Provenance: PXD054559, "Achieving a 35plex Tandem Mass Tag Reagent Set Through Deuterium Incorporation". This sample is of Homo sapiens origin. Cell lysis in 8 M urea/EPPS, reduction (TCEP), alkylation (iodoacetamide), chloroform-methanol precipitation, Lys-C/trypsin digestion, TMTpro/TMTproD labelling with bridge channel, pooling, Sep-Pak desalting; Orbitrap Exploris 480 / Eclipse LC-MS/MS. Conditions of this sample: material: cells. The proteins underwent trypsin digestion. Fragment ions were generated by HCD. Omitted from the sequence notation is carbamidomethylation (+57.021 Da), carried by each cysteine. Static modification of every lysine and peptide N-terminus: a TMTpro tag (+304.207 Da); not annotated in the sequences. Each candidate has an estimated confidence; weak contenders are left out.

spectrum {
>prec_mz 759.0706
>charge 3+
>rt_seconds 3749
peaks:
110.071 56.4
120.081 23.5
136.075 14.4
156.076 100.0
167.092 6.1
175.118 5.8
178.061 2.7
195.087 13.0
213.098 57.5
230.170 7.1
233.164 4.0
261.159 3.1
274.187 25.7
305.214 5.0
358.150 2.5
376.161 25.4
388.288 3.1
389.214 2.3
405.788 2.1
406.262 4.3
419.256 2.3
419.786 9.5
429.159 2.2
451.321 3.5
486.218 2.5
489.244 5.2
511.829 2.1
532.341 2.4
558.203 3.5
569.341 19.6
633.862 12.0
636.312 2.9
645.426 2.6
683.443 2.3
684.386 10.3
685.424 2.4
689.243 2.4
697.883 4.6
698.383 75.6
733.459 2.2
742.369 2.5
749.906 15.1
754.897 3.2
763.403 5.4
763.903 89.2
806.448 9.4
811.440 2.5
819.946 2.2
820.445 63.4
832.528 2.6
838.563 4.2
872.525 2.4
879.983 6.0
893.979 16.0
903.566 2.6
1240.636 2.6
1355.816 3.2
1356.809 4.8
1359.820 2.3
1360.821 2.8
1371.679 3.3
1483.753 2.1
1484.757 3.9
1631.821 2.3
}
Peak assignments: imm H 110.071, imm F 120.081, imm Y 136.075, y1 156.076, y2-H2O 195.087, y2 213.098, int(LF-CO) 233.164, int(LF) 261.159, cleaved tag 305.214, y3-H2O 358.150, y3 376.161, b1 406.262, b2++ 419.786, int(PSDE) 429.159, y4 489.244, b4++ 511.829, int(PSDEE) 558.203, b5++ 569.341, b6++ 633.862, y5 636.312, int(PSDEEM) 689.243, b7++ 698.383, b8-H2O++ 754.897, b8++ 763.903, b9-H2O++ 811.440, b9++ 820.445, b2 838.563, b10++ 893.979
Peptide call: TKPSDEEMLFIYGH
Assignment confidence: 0.99
Precursor error: +2.1 ppm
Intensity explained: 79%
Bonds covered: 12 of 13
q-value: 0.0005
From protein: Acyl-CoA-binding protein (DBI, P07108)
Location: 18-31
Protein's organism: Homo sapiens
Precursor neutral mass: 2274.190 Da